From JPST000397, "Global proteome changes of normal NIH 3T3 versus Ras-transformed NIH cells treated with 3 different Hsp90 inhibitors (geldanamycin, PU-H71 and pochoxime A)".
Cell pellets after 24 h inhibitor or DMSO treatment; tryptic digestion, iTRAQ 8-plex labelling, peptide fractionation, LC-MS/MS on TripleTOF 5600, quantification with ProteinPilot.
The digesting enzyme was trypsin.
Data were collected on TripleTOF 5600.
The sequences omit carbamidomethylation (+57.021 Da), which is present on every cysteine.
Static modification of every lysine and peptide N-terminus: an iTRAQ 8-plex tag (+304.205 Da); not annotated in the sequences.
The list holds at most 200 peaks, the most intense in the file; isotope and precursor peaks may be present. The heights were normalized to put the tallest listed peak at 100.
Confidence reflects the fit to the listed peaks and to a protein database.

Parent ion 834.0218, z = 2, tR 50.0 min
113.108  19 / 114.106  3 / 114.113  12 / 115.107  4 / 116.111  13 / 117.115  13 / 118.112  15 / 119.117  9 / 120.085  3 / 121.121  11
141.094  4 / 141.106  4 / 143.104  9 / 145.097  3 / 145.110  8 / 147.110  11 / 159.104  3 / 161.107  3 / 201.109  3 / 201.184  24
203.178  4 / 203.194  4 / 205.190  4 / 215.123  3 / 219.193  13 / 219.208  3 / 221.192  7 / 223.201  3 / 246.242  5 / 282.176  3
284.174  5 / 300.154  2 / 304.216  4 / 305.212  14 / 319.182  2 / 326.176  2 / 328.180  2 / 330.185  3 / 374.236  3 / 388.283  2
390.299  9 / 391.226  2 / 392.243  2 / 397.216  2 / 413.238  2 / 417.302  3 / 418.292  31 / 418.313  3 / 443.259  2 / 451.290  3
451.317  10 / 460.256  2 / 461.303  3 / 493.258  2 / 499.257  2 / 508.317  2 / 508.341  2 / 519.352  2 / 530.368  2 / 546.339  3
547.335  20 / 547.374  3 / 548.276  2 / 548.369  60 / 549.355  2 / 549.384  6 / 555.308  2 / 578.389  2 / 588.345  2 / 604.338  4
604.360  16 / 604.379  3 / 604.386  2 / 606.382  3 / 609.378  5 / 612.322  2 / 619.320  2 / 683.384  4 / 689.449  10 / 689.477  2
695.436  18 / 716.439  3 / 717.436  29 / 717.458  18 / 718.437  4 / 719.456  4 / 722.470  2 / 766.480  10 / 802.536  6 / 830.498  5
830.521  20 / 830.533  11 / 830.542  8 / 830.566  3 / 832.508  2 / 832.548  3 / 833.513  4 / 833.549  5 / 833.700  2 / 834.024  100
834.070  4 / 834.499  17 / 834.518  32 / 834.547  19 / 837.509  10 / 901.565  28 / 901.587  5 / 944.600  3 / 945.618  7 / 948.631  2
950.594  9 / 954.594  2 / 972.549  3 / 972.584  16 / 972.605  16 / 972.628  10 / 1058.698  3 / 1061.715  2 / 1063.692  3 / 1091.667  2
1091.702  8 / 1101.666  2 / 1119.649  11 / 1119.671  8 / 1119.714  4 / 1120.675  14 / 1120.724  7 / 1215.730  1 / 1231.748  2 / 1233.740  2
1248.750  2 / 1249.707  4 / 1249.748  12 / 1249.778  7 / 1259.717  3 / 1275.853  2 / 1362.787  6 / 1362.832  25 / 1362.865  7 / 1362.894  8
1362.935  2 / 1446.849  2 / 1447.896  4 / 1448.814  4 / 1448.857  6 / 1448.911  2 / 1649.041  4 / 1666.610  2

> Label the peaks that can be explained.
m/z 113.108: reporter
m/z 114.106: reporter
m/z 114.113: reporter
m/z 115.107: reporter
m/z 116.111: reporter
m/z 117.115: reporter
m/z 118.112: reporter
m/z 119.117: reporter
m/z 121.121: reporter
m/z 300.154: int. EGL
m/z 305.212: whole tag
m/z 390.299: a1+
m/z 413.238: int. EGLL
m/z 418.292: b1+
m/z 451.317: y1+
m/z 519.352: a2+
m/z 547.335: b2+
m/z 548.369: y2+
m/z 604.360: b3+
m/z 689.449: a4+
m/z 695.436: y3+
m/z 717.436: b4+
m/z 718.437: b4+ M+1
m/z 766.480: y4+
m/z 802.536: a5+
m/z 830.533: b5+
m/z 834.024: p++
m/z 834.518: p++ M+1
m/z 837.509: y5+
m/z 901.565: b6+
m/z 944.600: a7+
m/z 950.594: y6+
m/z 954.594: b7-H2O+
m/z 972.605: b7+
m/z 1063.692: y7+
m/z 1091.667: a8+
m/z 1101.666: b8-H2O+
m/z 1119.671: b8+
m/z 1120.724: y8+
m/z 1231.748: y9-H2O+
m/z 1249.748: y9+

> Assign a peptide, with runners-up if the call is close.
IEGLLAAFPK
Assignment confidence: 99%

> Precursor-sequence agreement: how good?
The m/z calculates to 834.0212, so the error is +0.7 ppm.

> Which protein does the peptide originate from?
Coatomer subunit delta (Arcn1, Q5XJY5), residues 29 to 38.

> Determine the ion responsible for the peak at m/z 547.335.
The peak at m/z 547.335 is the ion b2+, which here means the first 2 residues (IE), charge 1+.